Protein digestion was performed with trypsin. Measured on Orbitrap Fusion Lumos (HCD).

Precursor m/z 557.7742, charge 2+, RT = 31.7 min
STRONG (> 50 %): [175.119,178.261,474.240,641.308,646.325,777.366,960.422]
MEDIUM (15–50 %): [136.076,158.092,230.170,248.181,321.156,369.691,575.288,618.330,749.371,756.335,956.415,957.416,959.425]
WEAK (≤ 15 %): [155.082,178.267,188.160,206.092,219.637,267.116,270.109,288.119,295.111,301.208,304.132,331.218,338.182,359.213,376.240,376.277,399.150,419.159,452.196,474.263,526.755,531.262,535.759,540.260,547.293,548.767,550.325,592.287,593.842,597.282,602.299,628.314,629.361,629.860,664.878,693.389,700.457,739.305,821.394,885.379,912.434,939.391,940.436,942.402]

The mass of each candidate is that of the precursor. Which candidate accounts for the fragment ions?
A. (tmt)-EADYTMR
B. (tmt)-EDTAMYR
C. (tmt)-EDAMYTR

(B)
The matched b and y ions number 4 for A, 12 for B and 7 for C.

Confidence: very high, 99%
Marked peaks: {"y1": 175.119, "y2": 338.182, "y4": 540.260, "y5": 641.308, "y5^2": 321.156, "y6": 756.335, "b1": 359.213, "b2": 474.240, "b3": 575.288, "b4": 646.325, "b5": 777.366, "b6": 940.436, "y1-NH3": 158.092, "y3-NH3": 452.196, "y6-NH3": 739.305, "b4-H2O": 628.314, "a1": 331.218, "a3": 547.293, "a4": 618.330, "a5": 749.371, "a6": 912.434, "precursor-H2O^2": 548.767, "internal MY-CO": 267.116, "internal DTA-H2O": 270.109, "internal DTA": 288.119, "internal MY": 295.111, "internal TAM": 304.132, "internal DTAM": 419.159, "imm(Y)": 136.076, "whole tag": 230.170}